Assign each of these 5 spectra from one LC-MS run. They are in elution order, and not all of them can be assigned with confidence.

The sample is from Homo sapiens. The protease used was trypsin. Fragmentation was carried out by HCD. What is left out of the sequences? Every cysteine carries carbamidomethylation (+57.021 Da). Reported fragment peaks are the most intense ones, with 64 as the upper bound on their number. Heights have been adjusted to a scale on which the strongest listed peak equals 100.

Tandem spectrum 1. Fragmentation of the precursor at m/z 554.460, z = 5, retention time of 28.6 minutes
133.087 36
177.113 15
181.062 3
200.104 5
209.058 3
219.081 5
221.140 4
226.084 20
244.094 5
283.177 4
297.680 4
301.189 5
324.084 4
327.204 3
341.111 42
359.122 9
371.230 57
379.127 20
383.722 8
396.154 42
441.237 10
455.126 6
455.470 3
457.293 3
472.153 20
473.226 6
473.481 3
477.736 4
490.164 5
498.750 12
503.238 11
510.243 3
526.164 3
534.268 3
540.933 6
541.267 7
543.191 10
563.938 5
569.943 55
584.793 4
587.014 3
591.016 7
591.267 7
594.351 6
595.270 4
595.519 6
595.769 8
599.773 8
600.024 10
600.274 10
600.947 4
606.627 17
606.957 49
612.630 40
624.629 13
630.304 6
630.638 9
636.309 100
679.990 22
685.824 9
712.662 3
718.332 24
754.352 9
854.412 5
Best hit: SRKEN(deam)DMAQSLHSDTADDTAHRPGK (0.50); SRKENDMAQ(deam)SLHSDTADDTAHRPGK (0.35); SRKENDMAQSLHSDTADDTAHRPGK isolated at M+1 (0.05)
From protein: NUAK family SNF1-like kinase 2 (NUAK2, Q9H093)
Fragment annotation for the leading candidate: 636.309 = y18^3+, 569.943 = y16^3+, 612.630 = y17^3+, 718.332 = y20^3+, 679.990 = y19^3+, 498.750 = y9^2+, 503.238 = y14^3+, 441.237 = y8^2+, 685.824 = y13^2+, 754.352 = y14^2+, 383.722 = y7^2+, 541.267 = y15^3+ iso1, 540.933 = y15^3+, 594.351 = y5, 854.412 = y16^2+, 301.189 = y3, 584.793 = y11^2+, 283.177 = y3-H2O, 297.680 = y5^2+, 534.268 = y10^2+, 457.293 = y4

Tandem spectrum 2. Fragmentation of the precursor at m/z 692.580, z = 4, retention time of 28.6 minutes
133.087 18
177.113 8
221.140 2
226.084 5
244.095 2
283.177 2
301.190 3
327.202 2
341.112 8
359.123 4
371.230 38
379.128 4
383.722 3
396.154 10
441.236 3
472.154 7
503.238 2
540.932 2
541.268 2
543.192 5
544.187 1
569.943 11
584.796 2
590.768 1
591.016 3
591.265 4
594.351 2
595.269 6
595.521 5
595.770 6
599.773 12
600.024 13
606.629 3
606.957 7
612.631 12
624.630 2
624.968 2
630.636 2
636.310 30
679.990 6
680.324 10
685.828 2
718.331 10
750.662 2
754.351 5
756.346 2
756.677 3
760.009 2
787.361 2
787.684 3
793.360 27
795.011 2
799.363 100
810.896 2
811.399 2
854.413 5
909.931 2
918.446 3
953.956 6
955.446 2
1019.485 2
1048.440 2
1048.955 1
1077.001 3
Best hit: SRKENDMAQSLHSDTADDTAHRPGK (0.99)
Elemental formula: C110H179N39O43S
Monoisotopic mass: 2766.2740 Da
From protein: NUAK family SNF1-like kinase 2 (NUAK2, Q9H093)
Fragment annotation: 799.363 = y22^3+, 636.310 = y18^3+, 600.024 = y22^4+ iso1, 599.773 = y22^4+, 612.631 = y17^3+, 569.943 = y16^3+, 718.331 = y20^3+, 680.324 = y19^3+ iso1, 341.112 = internal-END-H2O, 953.956 = y18^2+, 679.990 = y19^3+, 754.351 = y14^2+, 854.413 = y16^2+, 226.084 = internal-EN-H2O, 359.123 = internal-END, 756.677 = y21^3+ iso1, 918.446 = y17^2+, 1077.001 = y20^2+, 383.722 = y7^2+, 441.236 = y8^2+, 301.190 = y3, 1019.485 = y19^2+, 594.351 = y5, 541.268 = y15^3+ iso1, 584.796 = y11^2+, 685.828 = y13^2+, 283.177 = y3-H2O, 811.399 = y15^2+ iso1, 244.095 = internal-EN, 756.346 = y21^3+, 909.931 = y17-NH3^2+, 503.238 = y14^3+, 810.896 = y15^2+, 540.932 = y15^3+

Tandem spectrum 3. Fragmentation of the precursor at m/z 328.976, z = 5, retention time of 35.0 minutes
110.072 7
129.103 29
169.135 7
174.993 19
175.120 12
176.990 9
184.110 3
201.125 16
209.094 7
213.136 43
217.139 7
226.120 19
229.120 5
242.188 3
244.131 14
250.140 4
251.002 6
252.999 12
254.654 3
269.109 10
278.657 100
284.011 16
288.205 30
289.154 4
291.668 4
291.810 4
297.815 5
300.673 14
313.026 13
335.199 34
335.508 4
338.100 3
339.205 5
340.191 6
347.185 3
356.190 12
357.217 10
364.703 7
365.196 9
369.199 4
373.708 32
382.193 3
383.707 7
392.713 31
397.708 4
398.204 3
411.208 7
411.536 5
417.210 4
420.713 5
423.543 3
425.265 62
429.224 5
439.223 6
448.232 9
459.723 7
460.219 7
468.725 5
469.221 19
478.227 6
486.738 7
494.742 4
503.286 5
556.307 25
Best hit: DKIKDEQDLMHIR (0.99)
Elemental formula: C69H117N21O23S
Monoisotopic mass: 1639.8352 Da
From protein: NUAK family SNF1-like kinase 2 (NUAK2, Q9H093)
Fragment annotation: 278.657 = y4^2+, 425.265 = y3, 213.136 = y3^2+, 335.199 = y5^2+, 392.713 = y6^2+, 288.205 = y2, 556.307 = y4, 226.120 = b2-H2O, 201.125 = internal-DL-CO, 244.131 = b2, 300.673 = b5^2+, 356.190 = b6-H2O^2+, 175.120 = y1, 357.217 = b3, 269.109 = internal-MH, 365.196 = b6^2+, 448.232 = y7-NH3^2+, 110.072 = immonium H, 486.738 = b8^2+, 383.707 = y6-H2O^2+, 478.227 = b8-NH3^2+, 340.191 = b3-NH3, 429.224 = b7^2+, 420.713 = b7-NH3^2+, 339.205 = b3-H2O, 229.120 = internal-DL, 291.668 = b5-H2O^2+, 382.193 = internal-LMH, 242.188 = internal-KI

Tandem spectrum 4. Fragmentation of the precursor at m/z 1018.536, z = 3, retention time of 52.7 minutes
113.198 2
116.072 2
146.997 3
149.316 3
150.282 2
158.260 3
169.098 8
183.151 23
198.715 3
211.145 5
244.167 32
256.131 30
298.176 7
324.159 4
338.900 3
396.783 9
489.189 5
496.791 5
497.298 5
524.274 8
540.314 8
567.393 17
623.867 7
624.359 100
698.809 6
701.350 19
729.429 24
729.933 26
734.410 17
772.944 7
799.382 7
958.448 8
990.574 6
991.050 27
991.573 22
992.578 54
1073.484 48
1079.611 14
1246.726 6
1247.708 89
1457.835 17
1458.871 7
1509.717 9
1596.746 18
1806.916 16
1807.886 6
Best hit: VSASAEGVQEDPPELSPIPASPGQ(deam)AAPLLPK (0.90)
Elemental formula: C135H217N33O47
Monoisotopic mass: 3052.5605 Da
From protein: NUAK family SNF1-like kinase 2 (NUAK2, Q9H093)
Fragment annotation: 624.359 = y13^2+, 1247.708 = y13, 992.578 = y10, 1073.484 = b11, 244.167 = y2, 256.131 = internal-PAS, 991.050 = y20^2+, 729.933 = y15^2+ iso1, 729.429 = y15^2+, 183.151 = internal-PI-CO, 701.350 = b8, 1596.746 = b16, 1457.835 = y15, 567.393 = y5, 1806.916 = b18, 1079.611 = y11, 1509.717 = b15, 540.314 = y11^2+, 524.274 = internal-PPELS, 958.448 = b10, 169.098 = b2-H2O, 772.944 = y16^2+, 298.176 = internal-LSP, 211.145 = internal-PI, 497.298 = y10^2+ iso1, 496.791 = y10^2+, 324.159 = internal-PPE

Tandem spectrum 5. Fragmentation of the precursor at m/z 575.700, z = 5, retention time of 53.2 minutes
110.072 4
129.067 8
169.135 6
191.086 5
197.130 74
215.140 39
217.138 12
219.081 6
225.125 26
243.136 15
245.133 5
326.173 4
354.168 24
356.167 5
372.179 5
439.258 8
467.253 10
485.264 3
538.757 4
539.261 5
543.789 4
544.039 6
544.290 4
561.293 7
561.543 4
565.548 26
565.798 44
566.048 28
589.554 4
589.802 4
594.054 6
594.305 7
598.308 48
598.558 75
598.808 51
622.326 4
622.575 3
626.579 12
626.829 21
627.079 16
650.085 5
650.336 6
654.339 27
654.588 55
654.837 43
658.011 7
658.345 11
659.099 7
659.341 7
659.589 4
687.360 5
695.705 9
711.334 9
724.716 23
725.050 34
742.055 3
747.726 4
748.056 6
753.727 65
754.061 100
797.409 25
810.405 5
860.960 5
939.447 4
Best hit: EIEIMSSLNHPHIIAIHEVFENSSK (0.99)
Elemental formula: C127H200N34O40S
Monoisotopic mass: 2873.4382 Da
From protein: NUAK family SNF1-like kinase 2 (NUAK2, Q9H093)
Fragment annotation: 754.061 = y20^3+ iso1, 753.727 = y20^3+, 215.140 = a2, 725.050 = y19^3+ iso1, 225.125 = b2-H2O, 797.409 = y21^3+, 354.168 = b3-H2O, 724.716 = y19^3+, 243.136 = b2, 658.345 = y17^3+ iso1, 467.253 = b4-H2O, 711.334 = y6, 695.705 = y18^3+, 658.011 = y17^3+, 810.405 = y7, 687.360 = y12^2+, 860.960 = y15^2+, 372.179 = b3, 539.261 = y9^2+ iso1, 538.757 = y9^2+, 110.072 = immonium H, 939.447 = y8, 485.264 = b4